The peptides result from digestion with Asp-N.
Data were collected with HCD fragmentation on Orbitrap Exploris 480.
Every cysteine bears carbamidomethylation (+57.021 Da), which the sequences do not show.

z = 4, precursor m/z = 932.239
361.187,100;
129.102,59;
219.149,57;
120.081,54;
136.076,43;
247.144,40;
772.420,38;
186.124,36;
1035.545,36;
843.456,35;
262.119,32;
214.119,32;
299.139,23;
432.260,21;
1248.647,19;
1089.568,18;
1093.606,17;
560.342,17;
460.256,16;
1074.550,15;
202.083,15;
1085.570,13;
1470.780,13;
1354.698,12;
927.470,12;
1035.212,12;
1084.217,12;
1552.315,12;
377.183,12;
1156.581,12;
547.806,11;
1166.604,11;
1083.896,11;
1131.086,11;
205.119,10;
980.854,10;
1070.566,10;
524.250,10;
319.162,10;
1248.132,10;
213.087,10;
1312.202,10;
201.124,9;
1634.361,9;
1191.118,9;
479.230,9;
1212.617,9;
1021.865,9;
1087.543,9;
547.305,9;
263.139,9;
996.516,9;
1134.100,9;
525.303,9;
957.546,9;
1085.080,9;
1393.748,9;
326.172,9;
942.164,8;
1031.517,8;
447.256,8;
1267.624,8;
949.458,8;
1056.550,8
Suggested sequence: VFNVYYN(+0.98)GYYVEKKFSKEFLIHIAPDLKNSV - toss-up, 60% or VFNVYYNGYYVEKKFSKEFLIHIAPDLKNSV with an M+1 precursor - long shot, 5% or another sequence or form - long shot, 35%
Assignments, taking the likeliest candidate: 361.187 [b3] | 219.149 [a2] | 120.081 [imm F] | 136.076 [imm Y] | 247.144 [b2] | 772.420 [y7] | 186.124 [int. NV-CO] | 1035.545 [y26^3+ M+1] | 843.456 [y8] | 262.119 [int. FN] | 214.119 [int. NV] | 432.260 [a4] | 1089.568 [y27^3+] | 1093.606 [y10] | 560.342 [y5] | 460.256 [b4] | 202.083 [int. NS] | 1470.780 [y25^2+] | 1035.212 [y26^3+] | 1552.315 [y26^2+] | 377.183 [int. NVY] | 547.806 [y10^2+ M+1] | 205.119 [y2] | 980.854 [y25^3+] | 524.250 [int. FNVY] | 319.162 [y3] | 213.087 [int. PD] | 547.305 [y10^2+] | 263.139 [int. VY] | 326.172 [int. PDL] | 447.256 [y4] | 949.458 [b15-H2O^2+]